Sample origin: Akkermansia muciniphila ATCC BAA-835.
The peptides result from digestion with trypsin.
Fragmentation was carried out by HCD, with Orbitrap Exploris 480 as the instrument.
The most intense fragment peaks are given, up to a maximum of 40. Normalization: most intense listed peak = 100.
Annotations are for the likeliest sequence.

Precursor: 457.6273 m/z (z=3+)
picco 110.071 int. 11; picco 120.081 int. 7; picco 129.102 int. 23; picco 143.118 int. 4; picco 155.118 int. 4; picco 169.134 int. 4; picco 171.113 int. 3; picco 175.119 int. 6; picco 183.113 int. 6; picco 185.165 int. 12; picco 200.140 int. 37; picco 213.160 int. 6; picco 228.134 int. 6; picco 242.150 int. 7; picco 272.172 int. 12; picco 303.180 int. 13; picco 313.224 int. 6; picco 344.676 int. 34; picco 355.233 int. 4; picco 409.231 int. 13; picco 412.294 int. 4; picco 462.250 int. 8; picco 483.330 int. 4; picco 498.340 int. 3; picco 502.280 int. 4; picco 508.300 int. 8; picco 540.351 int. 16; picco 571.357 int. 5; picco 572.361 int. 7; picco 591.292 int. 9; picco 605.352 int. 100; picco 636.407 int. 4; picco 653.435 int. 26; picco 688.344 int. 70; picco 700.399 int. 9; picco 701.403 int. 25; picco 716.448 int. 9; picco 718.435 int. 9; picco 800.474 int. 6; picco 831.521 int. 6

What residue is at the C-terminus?
R, that is, arginine.

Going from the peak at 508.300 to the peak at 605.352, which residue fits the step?
Difference 97.052, in line with proline (P) (residue mass 97.053).

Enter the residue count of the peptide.
Its length is 12 residues.

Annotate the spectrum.
y1+ +R 175.119
y2+ +P 272.172
y3+ +H 409.231
y4+ +V 508.300
y5+ +P 605.352
y5++ 303.180
y6+ +L 718.435
y7+ +I 831.521
y11++ 636.407
b2+ +VA 171.113
b4+ +KL 412.294
b5+ +Q 540.351
b6+ +I 653.435
y6-NH3+ 701.403
a2+ 143.118
int. AK 200.140
int. LQ 242.150
int. AKL 313.224
int. LQI 355.233
int. KLQI 483.330
immonium H 110.071

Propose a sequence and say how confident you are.
  VAKLQILPVHPR	near certain

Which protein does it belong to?
Multifunctional fusion protein (secD, B2UL50), residues 153 to 164.

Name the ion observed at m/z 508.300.
For m/z 508.300, the assignment is y4+: the last 4 residues (VHPR), charge 1+.

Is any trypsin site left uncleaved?
Yes: after K3 (1 in all).